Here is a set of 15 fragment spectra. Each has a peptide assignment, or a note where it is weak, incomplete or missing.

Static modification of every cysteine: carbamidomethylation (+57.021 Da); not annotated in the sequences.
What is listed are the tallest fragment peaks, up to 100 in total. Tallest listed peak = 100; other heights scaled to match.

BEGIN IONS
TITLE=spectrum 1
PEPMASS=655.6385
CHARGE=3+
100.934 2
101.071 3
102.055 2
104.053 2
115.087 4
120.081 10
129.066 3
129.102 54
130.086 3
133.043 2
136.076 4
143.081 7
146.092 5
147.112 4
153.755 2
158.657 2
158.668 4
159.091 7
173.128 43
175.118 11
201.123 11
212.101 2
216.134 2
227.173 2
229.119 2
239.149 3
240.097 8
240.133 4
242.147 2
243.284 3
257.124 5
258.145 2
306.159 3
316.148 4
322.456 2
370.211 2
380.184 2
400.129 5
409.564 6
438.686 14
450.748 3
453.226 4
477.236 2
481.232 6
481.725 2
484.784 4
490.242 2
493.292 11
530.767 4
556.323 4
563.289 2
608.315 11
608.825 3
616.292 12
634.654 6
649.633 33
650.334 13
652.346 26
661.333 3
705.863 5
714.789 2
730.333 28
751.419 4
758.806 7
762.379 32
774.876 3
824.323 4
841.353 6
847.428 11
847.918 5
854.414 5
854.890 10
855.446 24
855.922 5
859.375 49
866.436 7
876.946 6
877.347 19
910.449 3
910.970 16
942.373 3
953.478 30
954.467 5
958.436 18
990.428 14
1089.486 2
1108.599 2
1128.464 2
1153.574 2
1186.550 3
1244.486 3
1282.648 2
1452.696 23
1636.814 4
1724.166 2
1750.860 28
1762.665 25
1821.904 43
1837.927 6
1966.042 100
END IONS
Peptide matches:
  QQCFSKDIVENYFMR: near certain, 99%
Molecular formula: C86H129N23O26S2
Species: Homo sapiens
Fragment annotation:
mz,ion
101.071,a(1)
102.055,imm. E
104.053,imm. M
120.081,imm. F
133.043,imm. C(cam)
136.076,imm. Y
175.118,y(1)
240.097,b(2)-NH3
257.124,b(2)
306.159,y(2)
400.129,b(3)-NH3
438.686,b(7)-H2O²⁺
453.226,y(3)
616.292,y(4)
649.633,precursor-H2O³⁺
730.333,y(5)
774.876,y(12)²⁺
841.353,y(6)-H2O
854.890,y(13)²⁺
859.375,y(6)
877.347,b(7)-NH3
958.436,y(7)
990.428,b(8)-NH3
1089.486,b(9)-NH3
1186.550,y(9)

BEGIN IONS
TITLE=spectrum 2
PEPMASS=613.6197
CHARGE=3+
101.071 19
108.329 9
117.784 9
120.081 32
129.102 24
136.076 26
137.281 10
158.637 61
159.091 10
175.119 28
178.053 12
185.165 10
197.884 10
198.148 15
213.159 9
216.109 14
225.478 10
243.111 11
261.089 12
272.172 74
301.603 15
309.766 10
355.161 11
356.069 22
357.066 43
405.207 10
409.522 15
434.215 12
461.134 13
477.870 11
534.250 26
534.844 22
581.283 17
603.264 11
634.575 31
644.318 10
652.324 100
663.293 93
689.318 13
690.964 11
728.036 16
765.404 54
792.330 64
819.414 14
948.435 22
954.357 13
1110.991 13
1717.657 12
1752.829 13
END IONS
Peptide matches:
  WIKFEEDVEEETER: very likely, 90%
Molecular formula: C81H119N19O30
Fragment annotation:
mz,ion
120.081,imm. F
159.091,imm. W
175.119,y(1)
272.172,a(2)
405.207,y(3)
534.250,y(4)
663.293,y(5)
792.330,y(6)
948.435,b(7)

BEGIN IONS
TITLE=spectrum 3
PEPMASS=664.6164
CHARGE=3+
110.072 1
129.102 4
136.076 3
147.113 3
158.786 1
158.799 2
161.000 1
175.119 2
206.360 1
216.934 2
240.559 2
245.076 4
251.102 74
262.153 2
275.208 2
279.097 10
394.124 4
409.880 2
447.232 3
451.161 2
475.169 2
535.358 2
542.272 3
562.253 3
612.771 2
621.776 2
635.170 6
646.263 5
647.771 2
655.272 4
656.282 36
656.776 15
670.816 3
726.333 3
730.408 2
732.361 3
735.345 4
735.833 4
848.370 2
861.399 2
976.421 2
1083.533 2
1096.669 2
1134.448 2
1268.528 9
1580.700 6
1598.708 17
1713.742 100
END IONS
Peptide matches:
  DYDEEEQGYDSEKEKK: very likely, 90%
Molecular formula: C83H122N20O37
Species: Homo sapiens
Fragment annotation:
mz,ion
129.102,y(1)-H2O
136.076,imm. Y
147.113,y(1)
245.076,DE internal
251.102,a(2)
275.208,y(2)
279.097,b(2)
394.124,b(3)
542.272,y(9)²⁺
670.816,y(11)²⁺
726.333,y(12)-H2O²⁺
730.408,y(6)-H2O
735.345,y(12)²⁺
848.370,y(14)-H2O²⁺
1083.533,y(9)
1580.700,y(13)-H2O
1598.708,y(13)
1713.742,y(14)

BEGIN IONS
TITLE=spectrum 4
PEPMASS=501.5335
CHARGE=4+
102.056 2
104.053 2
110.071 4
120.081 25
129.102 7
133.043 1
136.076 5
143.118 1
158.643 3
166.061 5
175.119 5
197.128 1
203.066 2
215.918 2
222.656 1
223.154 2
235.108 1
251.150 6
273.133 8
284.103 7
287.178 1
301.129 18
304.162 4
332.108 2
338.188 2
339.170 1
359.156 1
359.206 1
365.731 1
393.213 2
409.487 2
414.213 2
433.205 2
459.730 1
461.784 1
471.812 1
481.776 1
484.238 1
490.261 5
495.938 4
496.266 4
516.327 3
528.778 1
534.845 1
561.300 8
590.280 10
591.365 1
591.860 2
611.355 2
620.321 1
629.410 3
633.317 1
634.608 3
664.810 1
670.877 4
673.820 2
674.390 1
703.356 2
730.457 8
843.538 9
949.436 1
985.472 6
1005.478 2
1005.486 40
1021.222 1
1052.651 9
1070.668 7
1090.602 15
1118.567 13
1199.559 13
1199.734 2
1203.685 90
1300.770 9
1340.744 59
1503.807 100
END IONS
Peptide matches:
  MKVACITEQVLTLVNKR: very likely, 90%
Molecular formula: C86H155N25O25S2
Species: Homo sapiens
Fragment annotation:
mz,ion
102.056,imm. E
104.053,imm. M
133.043,imm. C(cam)
175.119,y(1)
359.206,b(3)
365.731,y(6)²⁺
471.812,y(8)²⁺
516.327,y(4)
590.280,b(5)
591.365,y(10)-H2O²⁺
629.410,y(5)
703.356,b(6)
730.457,y(6)
843.538,y(7)
1052.651,y(9)-H2O
1070.668,y(9)
1199.734,y(10)
1300.770,y(11)

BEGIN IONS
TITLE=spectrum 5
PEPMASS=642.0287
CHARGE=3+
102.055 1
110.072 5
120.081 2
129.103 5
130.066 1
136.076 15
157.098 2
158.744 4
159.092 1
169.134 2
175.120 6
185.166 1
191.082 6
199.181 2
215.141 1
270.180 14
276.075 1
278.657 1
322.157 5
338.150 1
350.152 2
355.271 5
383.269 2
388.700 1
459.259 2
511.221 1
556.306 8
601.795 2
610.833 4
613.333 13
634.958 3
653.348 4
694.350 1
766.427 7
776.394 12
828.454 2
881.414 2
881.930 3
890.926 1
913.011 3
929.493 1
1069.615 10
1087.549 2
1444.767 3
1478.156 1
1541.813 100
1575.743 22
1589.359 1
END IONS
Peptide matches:
  VGIIPPKGCLLYGPPGTGK: near certain, 99%
Molecular formula: C89H146N22O23S
Species: Homo sapiens
Fragment annotation:
mz,ion
129.103,a(2)
136.076,imm. Y
157.098,b(2)
270.180,b(3)
278.657,y(6)²⁺
355.271,a(4)
383.269,b(4)
388.700,y(8)²⁺
459.259,y(5)
556.306,y(6)
601.795,y(12)-NH3²⁺
613.333,y(7)
653.348,PPKGCL internal
776.394,y(8)
913.011,y(18)²⁺
1444.767,y(14)
1541.813,y(15)

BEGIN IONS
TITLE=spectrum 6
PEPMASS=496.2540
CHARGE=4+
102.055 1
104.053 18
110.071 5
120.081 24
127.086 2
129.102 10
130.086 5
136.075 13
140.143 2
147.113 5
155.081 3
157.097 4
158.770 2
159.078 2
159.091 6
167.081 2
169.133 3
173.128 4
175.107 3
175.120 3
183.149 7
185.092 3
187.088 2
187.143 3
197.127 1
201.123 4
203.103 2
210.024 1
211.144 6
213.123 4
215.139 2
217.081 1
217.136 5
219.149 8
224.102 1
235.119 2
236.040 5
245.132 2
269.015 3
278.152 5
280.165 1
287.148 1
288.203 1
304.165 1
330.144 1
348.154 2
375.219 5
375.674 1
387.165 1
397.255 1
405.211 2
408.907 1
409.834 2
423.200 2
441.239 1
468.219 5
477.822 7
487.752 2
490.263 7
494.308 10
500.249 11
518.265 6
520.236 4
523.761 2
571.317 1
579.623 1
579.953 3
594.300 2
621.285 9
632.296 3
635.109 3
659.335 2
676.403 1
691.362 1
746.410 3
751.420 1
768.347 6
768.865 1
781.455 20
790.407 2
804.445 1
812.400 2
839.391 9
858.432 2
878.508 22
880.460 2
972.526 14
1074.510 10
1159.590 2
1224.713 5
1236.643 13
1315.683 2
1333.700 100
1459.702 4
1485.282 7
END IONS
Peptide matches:
  YGPSLMPGGNKEAWPHIK: very likely, 90%
Molecular formula: C91H136N24O24S
Species: Homo sapiens
Fragment annotation:
mz,ion
102.055,imm. E
104.053,imm. M
110.071,imm. H
129.102,y(1)-H2O
130.086,y(1)-NH3
136.075,imm. Y
147.113,y(1)
159.091,imm. W
387.165,b(4)-H2O
397.255,y(3)
490.263,a(5)
494.308,y(4)
500.249,b(5)-H2O
518.265,b(5)
751.420,y(6)
880.460,y(7)
1236.643,y(11)
1315.683,y(12)-H2O
1333.700,y(12)

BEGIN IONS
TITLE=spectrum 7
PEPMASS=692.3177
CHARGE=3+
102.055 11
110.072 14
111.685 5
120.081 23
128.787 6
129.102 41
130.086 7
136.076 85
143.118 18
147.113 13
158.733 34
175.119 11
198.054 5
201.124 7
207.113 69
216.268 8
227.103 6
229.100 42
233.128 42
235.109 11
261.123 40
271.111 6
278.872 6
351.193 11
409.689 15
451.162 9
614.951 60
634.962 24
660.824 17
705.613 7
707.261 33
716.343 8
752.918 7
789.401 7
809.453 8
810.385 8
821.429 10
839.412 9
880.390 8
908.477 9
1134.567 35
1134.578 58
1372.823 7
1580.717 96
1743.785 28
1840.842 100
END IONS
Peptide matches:
  AYPYMEGEPEDDVYLKR: very likely, 90%
Molecular formula: C93H135N21O31S
Species: Homo sapiens
Fragment annotation:
mz,ion
102.055,imm. E
136.076,imm. Y
175.119,y(1)
207.113,a(2)
227.103,EP internal
233.128,YP-CO internal
235.109,b(2)
261.123,YP internal
660.824,y(11)²⁺
716.343,y(12)-H2O²⁺
908.477,y(7)
1134.578,y(9)
1580.717,y(13)
1743.785,y(14)
1840.842,y(15)

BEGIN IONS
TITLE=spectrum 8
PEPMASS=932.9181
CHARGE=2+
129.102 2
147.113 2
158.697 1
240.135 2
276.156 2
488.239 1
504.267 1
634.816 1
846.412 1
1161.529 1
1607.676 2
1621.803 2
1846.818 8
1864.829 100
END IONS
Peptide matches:
  KETESEAEDNLDDLEK: very likely, 90%
Molecular formula: C75H121N19O36
Species: Homo sapiens
Fragment annotation:
mz,ion
129.102,y(1)-H2O
147.113,y(1)
240.135,b(2)-H2O
276.156,y(2)
488.239,b(4)
504.267,y(4)
1161.529,y(10)
1864.829,precursor

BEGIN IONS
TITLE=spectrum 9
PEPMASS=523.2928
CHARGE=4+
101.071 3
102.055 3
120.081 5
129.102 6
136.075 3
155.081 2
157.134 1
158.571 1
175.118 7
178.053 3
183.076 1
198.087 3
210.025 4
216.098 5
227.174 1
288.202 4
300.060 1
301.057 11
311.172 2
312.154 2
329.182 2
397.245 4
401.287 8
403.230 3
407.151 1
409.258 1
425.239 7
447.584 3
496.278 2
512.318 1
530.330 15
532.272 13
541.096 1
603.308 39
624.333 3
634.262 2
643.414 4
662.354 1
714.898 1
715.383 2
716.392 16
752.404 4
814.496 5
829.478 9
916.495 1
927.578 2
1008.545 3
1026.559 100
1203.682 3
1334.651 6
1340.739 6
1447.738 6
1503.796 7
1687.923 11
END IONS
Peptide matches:
  YKADLATDQKEALLELLR: very likely, 90%
Molecular formula: C93H156N24O30
Species: Homo sapiens
Fragment annotation:
mz,ion
101.071,imm. Q
102.055,imm. E
136.075,imm. Y
175.118,y(1)
288.202,y(2)
401.287,y(3)
512.318,y(4)-H2O
530.330,y(4)
643.414,y(5)
662.354,b(6)
714.898,y(12)²⁺
1334.651,b(12)
1447.738,b(13)

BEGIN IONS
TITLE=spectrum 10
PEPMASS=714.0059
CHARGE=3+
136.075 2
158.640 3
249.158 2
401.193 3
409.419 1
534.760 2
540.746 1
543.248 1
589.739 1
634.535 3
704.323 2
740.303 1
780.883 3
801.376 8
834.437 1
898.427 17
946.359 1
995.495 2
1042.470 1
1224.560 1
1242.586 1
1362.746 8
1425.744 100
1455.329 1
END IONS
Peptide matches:
  LYQGHLQEESGPPPESM[Oxidation]PK: toss-up, 60%
Fragment annotation:
mz,ion
136.075,imm. Y
249.158,a(2)
401.193,y(7)²⁺
704.323,y(6)
801.376,y(7)
898.427,y(8)
1042.470,y(10)
1224.560,b(11)-H2O

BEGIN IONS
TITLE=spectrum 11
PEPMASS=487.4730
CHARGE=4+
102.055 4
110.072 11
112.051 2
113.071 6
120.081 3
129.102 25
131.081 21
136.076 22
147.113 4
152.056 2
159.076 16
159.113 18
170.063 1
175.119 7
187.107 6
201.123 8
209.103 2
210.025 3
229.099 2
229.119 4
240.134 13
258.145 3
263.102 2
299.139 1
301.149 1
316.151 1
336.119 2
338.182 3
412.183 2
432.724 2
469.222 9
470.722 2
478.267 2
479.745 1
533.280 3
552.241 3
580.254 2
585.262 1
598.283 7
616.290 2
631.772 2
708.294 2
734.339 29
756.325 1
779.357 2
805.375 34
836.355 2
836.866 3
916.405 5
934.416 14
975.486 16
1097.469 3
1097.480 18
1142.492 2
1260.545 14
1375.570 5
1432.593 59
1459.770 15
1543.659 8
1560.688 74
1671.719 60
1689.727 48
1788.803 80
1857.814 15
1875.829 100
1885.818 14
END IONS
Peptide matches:
  ASVEKGDYYEAHQMYR: near certain, 99%
Molecular formula: C85H123N23O28S
Species: Homo sapiens
Fragment annotation:
mz,ion
102.055,imm. E
110.072,imm. H
131.081,a(2)
136.076,imm. Y
159.076,b(2)
159.113,SV-CO internal
175.119,y(1)
187.107,SV internal
201.123,VE-CO internal
209.103,AH internal
229.119,VE internal
240.134,b(3)-H2O
258.145,b(3)
301.149,KGD internal
316.151,SVE internal
336.119,GDY internal
338.182,y(2)
469.222,y(3)
580.254,y(4)-NH3
734.339,y(5)
805.375,y(6)
836.355,y(13)-H2O²⁺
916.405,y(7)-H2O
934.416,y(7)
1097.480,y(8)
1142.492,b(10)
1260.545,y(9)
1375.570,y(10)
1432.593,y(11)
1543.659,y(12)-NH3
1560.688,y(12)
1671.719,y(13)-H2O
1689.727,y(13)
1788.803,y(14)
1857.814,y(15)-H2O
1875.829,y(15)

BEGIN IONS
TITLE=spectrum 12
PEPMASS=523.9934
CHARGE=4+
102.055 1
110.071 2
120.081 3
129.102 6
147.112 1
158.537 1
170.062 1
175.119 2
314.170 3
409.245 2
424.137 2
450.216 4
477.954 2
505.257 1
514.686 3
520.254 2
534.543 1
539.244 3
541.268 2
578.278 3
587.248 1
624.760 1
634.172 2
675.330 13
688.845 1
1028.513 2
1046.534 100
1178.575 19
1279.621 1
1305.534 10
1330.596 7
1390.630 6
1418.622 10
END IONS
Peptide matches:
  FRYGCEGPSHGGLPGASSEK: very likely, 90%
Molecular formula: C89H133N27O30S
Species: Homo sapiens
Fragment annotation:
mz,ion
102.055,imm. E
110.071,imm. H
120.081,imm. F
129.102,y(1)-H2O
147.112,y(1)
450.216,y(4)
520.254,y(11)²⁺
578.278,y(6)
587.248,b(10)-H2O²⁺
624.760,b(11)²⁺
675.330,y(7)
1305.534,b(12)
1390.630,a(13)
1418.622,b(13)

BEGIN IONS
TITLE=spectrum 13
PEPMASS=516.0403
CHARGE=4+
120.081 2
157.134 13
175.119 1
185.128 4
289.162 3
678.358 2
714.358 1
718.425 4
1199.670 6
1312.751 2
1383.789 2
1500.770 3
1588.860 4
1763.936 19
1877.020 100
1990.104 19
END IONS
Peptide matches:
  ALLFVPRRAPFDLFENR: very likely, 90%
Molecular formula: C97H149N27O23
Species: Homo sapiens
Fragment annotation:
mz,ion
120.081,imm. F
157.134,a(2)
175.119,y(1)
185.128,b(2)
289.162,y(2)
678.358,y(5)
1383.789,b(12)
1500.770,y(12)-NH3
1763.936,y(14)
1877.020,y(15)
1990.104,y(16)

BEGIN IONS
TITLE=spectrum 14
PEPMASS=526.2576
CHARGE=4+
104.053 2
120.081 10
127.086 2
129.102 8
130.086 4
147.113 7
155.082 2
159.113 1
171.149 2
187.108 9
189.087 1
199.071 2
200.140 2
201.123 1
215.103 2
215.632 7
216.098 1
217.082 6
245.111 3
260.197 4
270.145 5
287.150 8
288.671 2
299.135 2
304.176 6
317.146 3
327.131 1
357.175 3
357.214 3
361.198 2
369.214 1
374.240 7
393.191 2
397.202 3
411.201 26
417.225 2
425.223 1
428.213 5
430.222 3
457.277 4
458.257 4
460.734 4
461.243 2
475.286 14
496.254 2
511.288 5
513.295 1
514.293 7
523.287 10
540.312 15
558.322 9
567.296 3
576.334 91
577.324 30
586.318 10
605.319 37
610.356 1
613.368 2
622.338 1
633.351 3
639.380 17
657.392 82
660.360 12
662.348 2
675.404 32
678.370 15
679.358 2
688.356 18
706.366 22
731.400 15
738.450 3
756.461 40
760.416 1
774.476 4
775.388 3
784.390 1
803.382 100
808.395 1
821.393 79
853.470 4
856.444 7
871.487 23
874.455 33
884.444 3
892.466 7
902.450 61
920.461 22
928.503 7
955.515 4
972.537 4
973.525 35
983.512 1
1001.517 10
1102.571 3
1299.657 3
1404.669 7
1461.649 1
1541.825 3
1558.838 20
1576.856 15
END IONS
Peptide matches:
  AKLAEQAERYEDMAAFMK: very likely, 90%
Molecular formula: C91H144N24O29S2
Species: Homo sapiens
Fragment annotation:
mz,ion
104.053,imm. M
120.081,imm. F
129.102,y(1)-H2O
130.086,y(1)-NH3
147.113,y(1)
200.140,b(2)
425.223,y(3)
496.254,y(4)
513.295,b(5)
567.296,y(5)
1404.669,b(12)
1461.649,y(12)

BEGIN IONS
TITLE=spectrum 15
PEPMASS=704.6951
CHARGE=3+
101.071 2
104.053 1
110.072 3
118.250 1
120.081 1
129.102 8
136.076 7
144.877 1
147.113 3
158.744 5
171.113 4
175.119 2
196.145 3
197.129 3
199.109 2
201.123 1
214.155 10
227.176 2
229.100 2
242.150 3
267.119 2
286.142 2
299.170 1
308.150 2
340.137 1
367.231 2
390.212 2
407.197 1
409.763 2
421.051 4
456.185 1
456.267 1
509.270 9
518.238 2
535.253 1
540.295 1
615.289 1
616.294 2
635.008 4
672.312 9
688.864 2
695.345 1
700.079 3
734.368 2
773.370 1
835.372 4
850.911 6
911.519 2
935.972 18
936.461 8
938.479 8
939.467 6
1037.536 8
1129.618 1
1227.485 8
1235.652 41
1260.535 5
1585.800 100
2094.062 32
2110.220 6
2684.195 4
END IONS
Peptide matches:
  QIGIDPPRGVLMYGPPGCGK: very likely, 90%
Molecular formula: C93H150N26O26S2
Species: Homo sapiens
Fragment annotation:
mz,ion
101.071,a(1)
104.053,imm. M
129.102,y(1)-H2O
136.076,imm. Y
147.113,y(1)
171.113,IG internal
214.155,a(2)
242.150,b(2)
299.170,b(3)
308.150,y(6)²⁺
509.270,b(5)-H2O
518.238,y(5)
615.289,y(6)
672.312,y(7)
835.372,y(8)
850.911,y(16)²⁺
935.972,y(18)²⁺
1129.618,b(11)-NH3
1585.800,y(15)

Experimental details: Source organism: Homo sapiens. Protease for the digest: trypsin. Instrument of acquisition: Q Exactive Plus. Note that fragments of known charge are reported as if singly charged.